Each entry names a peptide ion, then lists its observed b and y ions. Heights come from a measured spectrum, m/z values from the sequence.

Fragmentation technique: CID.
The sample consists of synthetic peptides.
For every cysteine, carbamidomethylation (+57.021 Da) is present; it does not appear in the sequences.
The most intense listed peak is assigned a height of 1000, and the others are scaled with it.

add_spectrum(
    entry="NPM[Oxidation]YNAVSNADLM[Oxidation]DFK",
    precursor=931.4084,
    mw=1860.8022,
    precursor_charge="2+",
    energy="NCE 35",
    peaks=[(1715.704,41,"b15+"),(1650.714,34,"y14+"),(1568.636,145,"b14+"),(1503.678,221,"y13+"),(1453.609,31,"b13+"),(1340.615,323,"y12+"),(1306.573,61,"b12+"),(1226.572,309,"y11+"),(1193.489,105,"b11+"),(1155.535,389,"y10+"),(1078.462,99,"b10+"),(1056.467,1000,"y9+"),(1007.425,55,"b9+"),(969.435,335,"y8+"),(893.382,128,"b8+"),(874.387,964,"y15++"),(855.392,413,"y7+"),(825.861,443,"y14++"),(806.350,445,"b7+"),(784.355,272,"y6+"),(752.343,42,"y13++"),(707.282,205,"b6+"),(669.328,197,"y5+"),(636.245,103,"b5+"),(613.790,2,"y11++"),(578.271,29,"y10++"),(556.244,106,"y4+"),(522.202,104,"b4+"),(485.221,2,"y8++"),(409.208,106,"y3+"),(359.138,48,"b3+"),(294.181,59,"y2+")]
)

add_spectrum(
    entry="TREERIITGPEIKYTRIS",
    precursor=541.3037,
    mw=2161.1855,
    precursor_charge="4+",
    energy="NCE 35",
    peaks=[(1153.632,1,"b10+"),(1056.580,3,"b9+"),(1009.568,3,"y8+"),(999.558,1,"b8+"),(953.026,2,"y16++"),(898.510,6,"b7+"),(894.486,2,"b15++"),(888.504,3,"y15++"),(880.525,14,"y7+"),(785.426,2,"b6+"),(767.441,102,"y6+"),(762.431,136,"b13++"),(698.383,500,"b12++"),(689.390,103,"y12++"),(687.720,22,"y17+++"),(686.388,40,"b17+++"),(672.342,11,"b5+"),(648.694,22,"b16+++"),(641.841,1000,"b11++"),(639.346,668,"y5+"),(635.686,25,"y16+++"),(632.848,44,"y11++"),(596.660,20,"b15+++"),(592.672,169,"y15+++"),(582.325,19,"y10++"),(577.320,60,"b10++"),(562.977,67,"b14+++"),(553.814,22,"y9++"),(549.658,10,"y14+++"),(516.241,54,"b4+"),(505.287,4,"y8++"),(500.283,50,"b8++"),(497.624,34,"y13+++"),(476.283,139,"y4+"),(440.766,518,"y7++"),(422.235,40,"y11+++"),(393.217,3,"b6++"),(388.552,8,"y10+++"),(387.199,69,"b3+"),(385.216,21,"b10+++"),(384.224,106,"y6++"),(375.235,63,"y3+"),(352.865,4,"b9+++"),(336.675,26,"b5++"),(333.858,2,"b8+++"),(320.177,19,"y5++"),(300.175,4,"b7+++"),(294.180,1,"y7+++"),(262.480,1,"b6+++"),(258.156,12,"b2+"),(224.786,6,"b5+++"),(219.134,7,"y2+"),(188.121,1,"y3++")]
)

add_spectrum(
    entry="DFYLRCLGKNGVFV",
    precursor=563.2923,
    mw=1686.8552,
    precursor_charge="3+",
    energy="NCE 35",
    peaks=[(1025.487,29,"b8+"),(993.519,16,"y9+"),(968.466,63,"b7+"),(855.382,25,"b6+"),(833.488,17,"y8+"),(786.921,149,"y13++"),(785.895,1000,"b13++"),(720.404,97,"y7+"),(713.387,793,"y12++"),(712.361,438,"b12++"),(695.351,48,"b5+"),(663.382,33,"y6+"),(631.856,187,"y11++"),(577.295,7,"b9++"),(575.313,47,"y10++"),(535.287,169,"y5+"),(497.263,117,"y9++"),(484.737,305,"b7++"),(428.195,46,"b6++"),(426.166,64,"b3+"),(421.245,26,"y4+"),(417.248,43,"y8++"),(364.223,12,"y3+"),(348.179,10,"b5++"),(332.195,13,"y6++"),(265.155,208,"y2+"),(263.103,97,"b2+")]
)

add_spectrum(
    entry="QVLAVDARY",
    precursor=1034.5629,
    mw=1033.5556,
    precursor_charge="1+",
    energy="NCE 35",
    peaks=[(906.504,18,"y8+"),(853.489,270,"b8+"),(807.436,45,"y7+"),(697.388,14,"b7+"),(694.352,26,"y6+"),(626.351,14,"b6+"),(623.315,12,"y5+"),(524.246,49,"y4+"),(511.324,14,"b5+"),(412.255,26,"b4+"),(409.219,1000,"y3+"),(341.218,10,"b3+"),(338.182,19,"y2+")]
)

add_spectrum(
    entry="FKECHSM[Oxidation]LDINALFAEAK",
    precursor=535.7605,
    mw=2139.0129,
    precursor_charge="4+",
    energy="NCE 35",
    peaks=[(1164.481,1,"b9+"),(1049.454,1,"b8+"),(997.461,1,"b17++"),(976.546,1,"y9+"),(961.942,2,"b16++"),(936.370,1,"b7+"),(897.421,2,"b15++"),(868.411,2,"y15++"),(863.462,3,"y8+"),(861.903,5,"b14++"),(789.335,70,"b6+"),(788.395,235,"y14++"),(788.368,235,"b13++"),(749.419,26,"y7+"),(731.826,1000,"b12++"),(702.303,6,"b5+"),(696.308,211,"b11++"),(678.382,89,"y6+"),(676.350,6,"y12++"),(665.310,14,"b17+++"),(641.631,5,"b16+++"),(639.286,58,"b10++"),(622.290,2,"y16+++"),(602.832,7,"y11++"),(598.617,28,"b15+++"),(582.744,32,"b9++"),(565.298,642,"y5+"),(565.244,642,"b4+"),(546.290,2,"y10++"),(525.933,289,"y14+++"),(525.915,289,"b13+++"),(525.231,3,"b8++"),(488.777,400,"y9++"),(488.220,400,"b12+++"),(464.541,82,"b11+++"),(432.235,13,"y8++"),(426.527,5,"b10+++"),(418.230,157,"y4+"),(405.213,7,"b3+"),(395.171,3,"b6++"),(375.213,17,"y7++"),(350.490,2,"b8+++"),(347.193,18,"y3+"),(339.695,66,"y6++"),(283.153,63,"y5++"),(283.126,63,"b4++"),(276.171,3,"b2+"),(234.772,2,"b5+++"),(218.150,23,"y2+"),(209.618,2,"y4++"),(203.110,1,"b3++"),(174.100,1,"y3++")]
)

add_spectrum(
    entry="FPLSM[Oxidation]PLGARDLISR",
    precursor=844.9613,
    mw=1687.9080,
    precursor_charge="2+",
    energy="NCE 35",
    peaks=[(1541.847,6,"y14+"),(1514.804,70,"b14+"),(1444.794,15,"y13+"),(1427.771,38,"b13+"),(1331.710,13,"y12+"),(1314.688,55,"b12+"),(1244.678,18,"y11+"),(1201.603,589,"b11+"),(1097.643,119,"y10+"),(1086.576,69,"b10+"),(1000.590,13,"y9+"),(930.475,44,"b9+"),(887.506,53,"y8+"),(859.438,13,"b8+"),(830.484,82,"y7+"),(802.417,129,"b7+"),(771.427,107,"y14++"),(759.447,40,"y6+"),(757.905,83,"b14++"),(722.901,149,"y13++"),(714.389,203,"b13++"),(666.359,147,"y12++"),(657.847,57,"b12++"),(622.843,73,"y11++"),(603.346,145,"y5+"),(601.305,27,"b11++"),(592.280,81,"b5+"),(549.325,161,"y10++"),(488.319,1000,"y4+"),(445.245,48,"b4+"),(444.257,8,"y8++"),(415.746,16,"y7++"),(375.235,24,"y3+"),(358.213,78,"b3+"),(262.151,22,"y2+"),(245.128,17,"b2+")]
)

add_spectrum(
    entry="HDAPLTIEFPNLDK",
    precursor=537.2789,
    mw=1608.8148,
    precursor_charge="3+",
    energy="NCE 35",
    peaks=[(1235.605,1,"b11+"),(1076.562,8,"y9+"),(1024.510,26,"b9+"),(975.515,54,"y8+"),(877.441,316,"b8+"),(862.430,599,"y7+"),(748.399,272,"b7+"),(733.388,961,"y6+"),(732.362,76,"b13++"),(674.848,239,"b12++"),(643.853,4,"y11++"),(635.315,402,"b6+"),(618.306,100,"b11++"),(595.327,3,"y10++"),(586.320,752,"y5+"),(561.285,23,"b10++"),(534.267,1,"b5+"),(512.759,512,"b9++"),(489.267,66,"y4+"),(488.261,353,"y8++"),(439.224,1000,"b8++"),(431.719,119,"y7++"),(421.183,18,"b4+"),(375.224,474,"y3+"),(374.703,474,"b7++"),(367.198,195,"y6++"),(324.130,26,"b3+"),(318.161,55,"b6++"),(293.663,75,"y5++"),(267.637,7,"b5++"),(262.140,84,"y2+"),(253.093,23,"b2+"),(245.137,4,"y4++"),(211.095,6,"b4++")]
)

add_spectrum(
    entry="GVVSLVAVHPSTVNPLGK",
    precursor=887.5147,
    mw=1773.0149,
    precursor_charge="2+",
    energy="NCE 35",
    peaks=[(1627.917,44,"b17+"),(1617.932,3,"y16+"),(1570.895,60,"b16+"),(1518.864,21,"y15+"),(1457.811,2,"b15+"),(1431.832,24,"y14+"),(1360.758,227,"b14+"),(1318.748,146,"y13+"),(1246.715,93,"b13+"),(1219.679,461,"y12+"),(1148.642,336,"y11+"),(1147.647,17,"b12+"),(1049.574,885,"y10+"),(1046.599,12,"b11+"),(959.567,14,"b10+"),(912.515,1000,"y9+"),(862.515,570,"b9+"),(859.004,6,"y17++"),(815.462,103,"y8+"),(814.462,18,"b17++"),(809.470,76,"y16++"),(785.951,7,"b16++"),(759.936,82,"y15++"),(729.409,25,"b15++"),(728.430,36,"y7+"),(725.456,165,"b8+"),(716.420,30,"y14++"),(680.883,26,"b14++"),(659.878,50,"y13++"),(627.382,68,"y6+"),(626.387,217,"b7+"),(623.861,9,"b13++"),(610.343,29,"y12++"),(574.327,2,"b12++"),(555.350,66,"b6+"),(528.314,120,"y5+"),(525.291,29,"y10++"),(480.287,7,"b10++"),(456.282,56,"b5+"),(414.271,138,"y4+"),(343.198,14,"b4+"),(317.218,9,"y3+"),(256.166,3,"b3+")]
)

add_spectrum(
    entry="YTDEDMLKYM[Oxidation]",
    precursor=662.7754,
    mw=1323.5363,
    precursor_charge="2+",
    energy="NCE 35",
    peaks=[(1161.480,90,"y9+"),(1159.498,209,"b9+"),(1060.433,800,"y8+"),(996.434,286,"b8+"),(945.406,215,"y7+"),(868.339,520,"b7+"),(816.363,578,"y6+"),(755.255,250,"b6+"),(701.336,483,"y5+"),(624.215,291,"b5+"),(581.244,81,"y9++"),(580.252,18,"b9++"),(570.296,745,"y4+"),(530.720,32,"y8++"),(509.188,194,"b4+"),(473.206,23,"y7++"),(457.212,1000,"y3+"),(380.145,100,"b3+"),(351.172,1,"y5++"),(329.117,564,"y2+"),(265.118,291,"b2+")]
)

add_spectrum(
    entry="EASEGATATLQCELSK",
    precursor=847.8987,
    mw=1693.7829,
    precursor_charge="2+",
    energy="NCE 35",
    peaks=[(1565.748,4,"y15+"),(1548.685,70,"b15+"),(1494.710,18,"y14+"),(1461.653,81,"b14+"),(1407.678,40,"y13+"),(1348.568,51,"b13+"),(1278.636,258,"y12+"),(1221.614,105,"y11+"),(1219.526,50,"b12+"),(1150.577,695,"y10+"),(1059.495,147,"b11+"),(1049.530,583,"y9+"),(978.492,1000,"y8+"),(931.437,75,"b10+"),(877.445,448,"y7+"),(818.353,90,"b9+"),(783.377,76,"y15++"),(764.361,536,"y6+"),(747.859,247,"y14++"),(717.305,132,"b8+"),(704.343,281,"y13++"),(646.268,62,"b7+"),(639.822,23,"y12++"),(636.302,400,"y5+"),(611.311,46,"y11++"),(545.220,67,"b6+"),(525.268,3,"y9++"),(476.271,65,"y4+"),(474.183,19,"b5+"),(417.162,21,"b4+"),(347.229,59,"y3+"),(288.119,8,"b3+")]
)